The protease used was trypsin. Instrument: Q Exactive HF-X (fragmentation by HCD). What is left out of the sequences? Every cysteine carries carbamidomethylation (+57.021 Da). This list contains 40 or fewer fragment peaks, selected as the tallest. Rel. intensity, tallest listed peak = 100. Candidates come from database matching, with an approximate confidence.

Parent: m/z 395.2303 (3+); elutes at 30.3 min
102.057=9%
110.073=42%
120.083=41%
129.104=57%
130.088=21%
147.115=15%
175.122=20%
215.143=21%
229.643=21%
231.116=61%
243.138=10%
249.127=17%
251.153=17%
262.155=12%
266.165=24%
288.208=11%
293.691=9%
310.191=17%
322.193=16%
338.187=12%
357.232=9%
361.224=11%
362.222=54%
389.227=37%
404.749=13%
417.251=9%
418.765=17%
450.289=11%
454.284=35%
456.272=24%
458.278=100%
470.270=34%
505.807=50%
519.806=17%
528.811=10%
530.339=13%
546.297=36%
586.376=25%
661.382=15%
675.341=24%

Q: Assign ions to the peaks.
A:
mz,ion
175.122,y1 +R
262.155,y2 +S
361.224,y3 +V
458.278,y4 +P
229.643,y4^2+
586.376,y5 +K
293.691,y5^2+
362.222,y6^2+ +H
418.765,y7^2+ +L
454.284,y8^2+ +A
102.057,a1
249.127,a2
389.227,precursor-H2O^3+
251.153,int. LH
266.165,int. HK
322.193,int. ALH
450.289,int. ALHK
110.073,imm. H
120.083,imm. F

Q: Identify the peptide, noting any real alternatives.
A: EFALHKPVSR [firm]

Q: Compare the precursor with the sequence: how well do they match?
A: Theory gives m/z 395.2243; the error is then +15.3 ppm.

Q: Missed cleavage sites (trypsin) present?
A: It has none.

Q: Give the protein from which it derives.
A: Ethanolamine acetaldehyde oxydoreductase (eutE, A0A2X0QHS0, Brochothrix thermosphacta), residues 386 to 395; it is shared, with other genes numbering 1.

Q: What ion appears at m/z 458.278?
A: The ion y4 accounts for m/z 458.278: the last 4 residues (PVSR), charge 1+.